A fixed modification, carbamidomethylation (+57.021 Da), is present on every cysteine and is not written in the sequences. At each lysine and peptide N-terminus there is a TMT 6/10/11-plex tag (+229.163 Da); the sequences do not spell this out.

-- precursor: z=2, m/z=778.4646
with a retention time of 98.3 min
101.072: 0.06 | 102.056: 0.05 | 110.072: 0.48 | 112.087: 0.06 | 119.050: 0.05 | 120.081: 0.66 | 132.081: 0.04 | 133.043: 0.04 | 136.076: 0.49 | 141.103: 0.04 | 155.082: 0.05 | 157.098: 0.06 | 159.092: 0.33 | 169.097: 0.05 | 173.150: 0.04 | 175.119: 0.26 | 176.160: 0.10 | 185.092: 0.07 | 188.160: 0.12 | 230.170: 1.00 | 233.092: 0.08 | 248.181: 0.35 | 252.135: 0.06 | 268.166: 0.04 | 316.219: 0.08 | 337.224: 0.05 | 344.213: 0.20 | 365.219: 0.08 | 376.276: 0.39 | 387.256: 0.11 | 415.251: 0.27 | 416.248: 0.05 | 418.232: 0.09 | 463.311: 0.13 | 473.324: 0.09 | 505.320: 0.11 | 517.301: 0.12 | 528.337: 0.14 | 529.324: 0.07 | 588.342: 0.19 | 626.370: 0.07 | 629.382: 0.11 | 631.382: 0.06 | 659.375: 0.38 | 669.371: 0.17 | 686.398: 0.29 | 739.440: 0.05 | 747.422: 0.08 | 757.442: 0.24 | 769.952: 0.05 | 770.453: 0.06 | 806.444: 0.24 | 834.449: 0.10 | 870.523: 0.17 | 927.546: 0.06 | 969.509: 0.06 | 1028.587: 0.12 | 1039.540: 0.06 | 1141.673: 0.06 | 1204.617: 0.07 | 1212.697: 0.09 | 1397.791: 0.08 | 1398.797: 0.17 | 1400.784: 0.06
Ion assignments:
175.119 → y1
686.398 → y6
927.546 → y8
1028.587 → y9
1141.673 → y10
344.213 → b1
415.251 → b2
528.337 → b3
629.382 → b4
757.442 → b5
870.523 → b6
669.371 → y6-NH3
316.219 → a1
387.256 → a2
769.952 → prec-NH3++
252.135 → int PPG
268.166 → int PGL
365.219 → int LPPG
101.072 → imm(Q)
112.087 → imm(R-NH3)
120.081 → imm(F)
230.170 → intact tag
770.453 → prec-NH3++ M+1
Shortlist:
- NALTQLPPGLFR: secure, 99%
Chemical formula: C69[13C]4H119N18[15N]O18
Calculated mass: 1554.9085 Da
Bond coverage: 7 of 11
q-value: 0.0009
Neutral mass: 1554.915 Da

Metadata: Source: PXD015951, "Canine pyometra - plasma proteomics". Organism of origin: Canis lupus familiaris. Digest: trypsin. Instrument used: Q Exactive Plus.